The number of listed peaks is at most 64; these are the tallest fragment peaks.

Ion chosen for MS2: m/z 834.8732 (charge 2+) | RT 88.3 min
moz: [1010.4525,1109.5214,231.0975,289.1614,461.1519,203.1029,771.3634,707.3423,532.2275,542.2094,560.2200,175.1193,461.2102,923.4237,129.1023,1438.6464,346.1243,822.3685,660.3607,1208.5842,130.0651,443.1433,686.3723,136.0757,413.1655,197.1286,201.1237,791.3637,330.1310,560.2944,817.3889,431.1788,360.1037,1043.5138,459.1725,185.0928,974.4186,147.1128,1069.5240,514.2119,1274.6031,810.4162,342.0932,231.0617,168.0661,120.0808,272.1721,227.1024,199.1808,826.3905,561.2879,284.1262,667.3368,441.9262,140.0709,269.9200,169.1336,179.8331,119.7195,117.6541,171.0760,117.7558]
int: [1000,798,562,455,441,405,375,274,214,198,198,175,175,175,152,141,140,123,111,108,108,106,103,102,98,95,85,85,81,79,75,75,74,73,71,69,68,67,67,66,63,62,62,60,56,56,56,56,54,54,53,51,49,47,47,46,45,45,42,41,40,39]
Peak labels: F immonium = 120.0808, y1 = 175.1193, a2 = 203.1029, int. DD = 231.0617, b2 = 231.0975, y2 = 289.1614, int. DDV = 330.1310, int. EDD-H2O = 342.0932, b3 = 346.1243, int. EDD = 360.1037, b4-H2O = 443.1433, int. EDDV = 459.1725, b4 = 461.1519, y4 = 461.2102, a5 = 532.2275, b5-H2O = 542.2094, b5 = 560.2200, y6 = 707.3423, y7 = 822.3685, y8 = 923.4237, y9 = 1010.4525, y10 = 1109.5214, y11 = 1208.5842, y13 = 1438.6464
Best match: TEDDVVSTDFVGDNR
ID confidence: 99%
Modifications: none | Chemical formula: C68H105N19O30 | Calculated monoisotopic mass: 1667.7275 Da

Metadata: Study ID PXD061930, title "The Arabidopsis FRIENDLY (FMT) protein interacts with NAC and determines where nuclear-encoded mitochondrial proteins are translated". Material from Arabidopsis thaliana was analysed. Recorded for this sample: material: seedlings; time: 8 days growth, 6 h biotin labelling; medium: liquid medium; extract: streptavidin-purified biotinylated proteins, on-bead trypsin digest. The peptides come from proteins digested with trypsin. Spectrometer: Q Exactive Plus.